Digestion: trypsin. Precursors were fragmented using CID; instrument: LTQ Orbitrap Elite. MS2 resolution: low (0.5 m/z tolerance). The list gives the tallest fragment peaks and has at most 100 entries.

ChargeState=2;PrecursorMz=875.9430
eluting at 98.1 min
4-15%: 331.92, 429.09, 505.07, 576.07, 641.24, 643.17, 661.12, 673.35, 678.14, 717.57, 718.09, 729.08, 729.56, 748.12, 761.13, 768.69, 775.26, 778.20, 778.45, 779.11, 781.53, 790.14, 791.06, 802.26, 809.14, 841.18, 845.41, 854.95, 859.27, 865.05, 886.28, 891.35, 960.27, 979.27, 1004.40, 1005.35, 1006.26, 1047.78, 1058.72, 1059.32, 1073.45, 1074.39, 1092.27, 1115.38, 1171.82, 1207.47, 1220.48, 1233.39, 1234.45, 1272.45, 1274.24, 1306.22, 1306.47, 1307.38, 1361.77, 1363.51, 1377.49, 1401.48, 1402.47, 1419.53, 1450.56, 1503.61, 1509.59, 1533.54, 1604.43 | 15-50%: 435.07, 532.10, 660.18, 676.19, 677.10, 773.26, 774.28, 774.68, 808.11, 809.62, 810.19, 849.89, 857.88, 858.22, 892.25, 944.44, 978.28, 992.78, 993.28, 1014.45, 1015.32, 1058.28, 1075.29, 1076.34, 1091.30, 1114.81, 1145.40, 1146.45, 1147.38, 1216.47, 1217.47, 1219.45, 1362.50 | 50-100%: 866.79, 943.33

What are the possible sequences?
* DGQSFAMAGLLQSINAK 0.99

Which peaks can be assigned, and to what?
mz,ion
866.79,precursor-18^2+
943.33,y9
773.26,y7
1216.47,y12
660.18,y6
1014.45,y10
1145.40,y11
944.44,y9 isotope
532.10,y5
808.11,b8
978.28,b10
1217.47,y12 isotope
1146.45,y11 isotope
1091.30,b11
1219.45,b12
790.14,b8-18
809.14,b8 isotope
1402.47,b14-17
661.12,y6 isotope
331.92,y3
1401.48,b14-18
1074.39,b11-17
1306.47,b13
1220.48,b12 isotope
886.28,y8
1419.53,b14
960.27,b10-18
1533.54,b15
1450.56,y14
979.27,b10 isotope
1092.27,b11 isotope
643.17,y6-17
1307.38,b13 isotope
673.35,y13-18^2+

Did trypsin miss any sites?
Missed cleavages: none.